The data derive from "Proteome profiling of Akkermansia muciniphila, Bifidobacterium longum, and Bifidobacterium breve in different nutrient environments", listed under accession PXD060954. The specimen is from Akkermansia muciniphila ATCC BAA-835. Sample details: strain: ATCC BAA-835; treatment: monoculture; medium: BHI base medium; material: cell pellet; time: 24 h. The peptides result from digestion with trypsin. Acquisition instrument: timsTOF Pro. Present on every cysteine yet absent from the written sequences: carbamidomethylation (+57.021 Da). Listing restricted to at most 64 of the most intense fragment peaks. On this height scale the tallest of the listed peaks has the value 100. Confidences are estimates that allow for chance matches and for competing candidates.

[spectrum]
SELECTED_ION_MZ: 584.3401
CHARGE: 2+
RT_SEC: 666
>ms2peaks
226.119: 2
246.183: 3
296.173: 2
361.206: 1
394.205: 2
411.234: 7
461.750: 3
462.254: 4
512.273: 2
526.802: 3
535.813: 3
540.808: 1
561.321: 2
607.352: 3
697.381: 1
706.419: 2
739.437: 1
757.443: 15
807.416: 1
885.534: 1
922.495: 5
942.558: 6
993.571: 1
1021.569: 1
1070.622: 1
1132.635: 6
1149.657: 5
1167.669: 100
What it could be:
1) PQGKPVVTDVK (prob. 0.99)
PTMs: none
Chemical formula: C52H90N14O16
Mass error: -0.2 ppm
Share of listed intensity explained: 91%
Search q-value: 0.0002
From protein: Small ribosomal subunit protein uS8 (rpsH, B2UQM4)
Position in protein: 69-79
Protein's organism: Akkermansia muciniphila
Order not fixed by the main ion series: P5-V6
Marked peaks:
  226.119 b2+
  246.183 y2+
  361.206 y3+
  394.205 b4-NH3+
  411.234 b4+
  461.750 b9++
  462.254 y4+
  512.273 PVVTD internal
  526.802 y10-H2O++
  535.813 y10++
  561.321 y5+
  607.352 b6+
  706.419 b7+
  739.437 y7-H2O+
  757.443 y7+
  885.534 y8+
  922.495 b9+
  942.558 y9+
  993.571 a10+
  1021.569 b10+
  1070.622 y10+
  1167.669 prec+